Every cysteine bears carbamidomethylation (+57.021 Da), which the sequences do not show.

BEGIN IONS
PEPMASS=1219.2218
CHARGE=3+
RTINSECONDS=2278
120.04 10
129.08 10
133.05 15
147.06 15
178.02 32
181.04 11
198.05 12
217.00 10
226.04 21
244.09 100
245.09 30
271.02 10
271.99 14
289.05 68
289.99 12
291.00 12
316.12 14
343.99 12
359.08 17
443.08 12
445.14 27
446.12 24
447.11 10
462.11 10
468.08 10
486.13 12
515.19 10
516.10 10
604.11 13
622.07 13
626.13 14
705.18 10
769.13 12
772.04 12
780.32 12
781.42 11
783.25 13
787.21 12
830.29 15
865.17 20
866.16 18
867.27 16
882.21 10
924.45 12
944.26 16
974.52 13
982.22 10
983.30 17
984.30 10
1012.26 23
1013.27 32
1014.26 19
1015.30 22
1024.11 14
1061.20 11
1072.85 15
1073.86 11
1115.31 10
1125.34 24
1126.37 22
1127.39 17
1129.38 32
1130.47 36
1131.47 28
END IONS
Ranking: {"CQPFAEAGAEVKDTPMDVVEAADVIFCCVSDPK": "fairly confident"}
Mods: only the fixed ones; Formula: C156H243N39O54S4; Monoisotopic mass: 3654.6350 Da; Precursor error: +2.3 ppm; Intensity explained: 35%; Protein's organism: Drosophila melanogaster; Residues whose order the peaks leave open: C1-Q2, P3-A5, E6-E10, V11-D17, V18-V24, C28-S30
Peak annotations: 147.06: y_1 +K, 244.09: y_2 +P, 359.08: y_3 +D, 705.18: y_6 +CVS, 865.17: y_7 +C, 1012.26: y_8 +F, 1125.34: y_9 +I, 289.05: b_2 +CQ, 604.11: b_5 +PFA, 1061.20: b_10, 924.45: b_17(2+), 129.08: y_1-H2O, 226.04: y_2-H2O, 271.02: b_2-H2O, 271.99: b_2-NH3, 515.19: b_4-H2O, 787.21: b_7-NH3, 120.04: imm F

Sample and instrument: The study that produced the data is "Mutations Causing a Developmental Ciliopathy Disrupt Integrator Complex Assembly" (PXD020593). Species in the dataset: Drosophila melanogaster and Homo sapiens. Experimental condition: strain: S2. Proteins were digested with trypsin. MS instrument: Orbitrap Fusion. Expect fragment mass errors of up to 0.5 m/z.